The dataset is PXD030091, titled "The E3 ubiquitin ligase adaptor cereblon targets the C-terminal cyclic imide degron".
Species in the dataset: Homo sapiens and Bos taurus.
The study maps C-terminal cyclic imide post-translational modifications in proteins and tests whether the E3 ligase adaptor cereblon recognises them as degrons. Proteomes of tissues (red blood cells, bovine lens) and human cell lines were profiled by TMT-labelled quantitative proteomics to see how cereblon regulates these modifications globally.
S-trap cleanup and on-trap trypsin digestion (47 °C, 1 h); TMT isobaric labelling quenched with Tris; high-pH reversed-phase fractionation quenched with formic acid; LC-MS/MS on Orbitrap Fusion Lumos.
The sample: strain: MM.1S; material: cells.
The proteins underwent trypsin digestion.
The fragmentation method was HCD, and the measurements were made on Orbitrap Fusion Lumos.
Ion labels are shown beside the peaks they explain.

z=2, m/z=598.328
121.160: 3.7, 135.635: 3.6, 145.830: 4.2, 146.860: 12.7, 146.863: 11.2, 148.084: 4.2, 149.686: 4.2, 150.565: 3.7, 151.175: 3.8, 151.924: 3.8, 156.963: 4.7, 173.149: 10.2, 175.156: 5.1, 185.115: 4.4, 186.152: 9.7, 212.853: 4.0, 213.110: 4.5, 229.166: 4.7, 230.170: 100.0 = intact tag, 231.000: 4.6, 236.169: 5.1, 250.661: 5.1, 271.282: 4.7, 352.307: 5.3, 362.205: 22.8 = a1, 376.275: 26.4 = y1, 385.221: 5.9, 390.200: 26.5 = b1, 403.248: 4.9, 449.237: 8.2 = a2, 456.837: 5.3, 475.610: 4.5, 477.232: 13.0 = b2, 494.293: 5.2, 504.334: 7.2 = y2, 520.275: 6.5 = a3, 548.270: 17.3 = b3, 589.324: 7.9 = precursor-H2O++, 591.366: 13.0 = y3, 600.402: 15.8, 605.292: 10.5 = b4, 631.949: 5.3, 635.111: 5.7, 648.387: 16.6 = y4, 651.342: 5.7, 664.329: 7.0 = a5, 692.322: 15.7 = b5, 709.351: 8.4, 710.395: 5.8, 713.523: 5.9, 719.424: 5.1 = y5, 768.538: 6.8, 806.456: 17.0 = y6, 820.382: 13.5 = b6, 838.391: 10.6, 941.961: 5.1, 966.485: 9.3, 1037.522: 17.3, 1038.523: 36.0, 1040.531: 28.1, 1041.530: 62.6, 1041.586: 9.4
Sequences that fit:
1. [TMT6plex]-C[Carbamidomethyl]SAGSQK[TMT6plex] (confident)
PTMs: a TMT 6/10/11-plex tag on the N-terminus, carbamidomethylation on C1 and a TMT 6/10/11-plex tag on K7
Elemental formula: C43[13C]8H88N12[15N]2O16S
Calculated monoisotopic mass: 1194.6433 Da
Matched intensity: 46%
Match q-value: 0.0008
From protein: Immunity-related GTPase family Q protein (IRGQ, Q8WZA9)
Residues: 373-379
Species: Homo sapiens
Precursor neutral mass: 1194.641 Da